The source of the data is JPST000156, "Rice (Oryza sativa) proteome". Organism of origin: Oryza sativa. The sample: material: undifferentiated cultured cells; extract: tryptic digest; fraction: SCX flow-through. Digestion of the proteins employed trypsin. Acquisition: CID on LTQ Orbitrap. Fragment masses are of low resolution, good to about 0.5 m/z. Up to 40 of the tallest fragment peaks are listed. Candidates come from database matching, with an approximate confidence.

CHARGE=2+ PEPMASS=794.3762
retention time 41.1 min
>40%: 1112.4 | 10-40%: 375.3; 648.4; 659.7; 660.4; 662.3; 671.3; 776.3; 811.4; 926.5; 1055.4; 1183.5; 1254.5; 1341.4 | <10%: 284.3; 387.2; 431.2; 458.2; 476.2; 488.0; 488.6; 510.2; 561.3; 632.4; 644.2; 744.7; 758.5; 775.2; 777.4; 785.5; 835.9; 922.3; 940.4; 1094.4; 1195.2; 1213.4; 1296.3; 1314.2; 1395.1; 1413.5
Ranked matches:
- VFSAAGEDYC[+57.0215]LTVR, 99%
PTMs: carbamidomethylation on C10 | Chemical formula: C69H106N18O23S | Bond coverage: 11 of 13 | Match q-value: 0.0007 | Precursor neutral mass: 1586.738 Da | Residues the ladder does not order: C10-L11, T12-V13
Peak labels:
m/z 375.3: y3+
m/z 387.2: b4-H2O+
m/z 458.2: b5-H2O+
m/z 476.2: b5+
m/z 644.2: b7-H2O+
m/z 648.4: y5+
m/z 662.3: b7+
m/z 671.3: y12++
m/z 744.7: y13++
m/z 785.5: parent-H2O++
m/z 811.4: y6+
m/z 922.3: b9-H2O+
m/z 926.5: y7+
m/z 940.4: b9+
m/z 1055.4: y8+
m/z 1094.4: y9-H2O+
m/z 1112.4: y9+
m/z 1183.5: y10+
m/z 1213.4: b11+
m/z 1254.5: y11+
m/z 1341.4: y12+
m/z 1413.5: b13+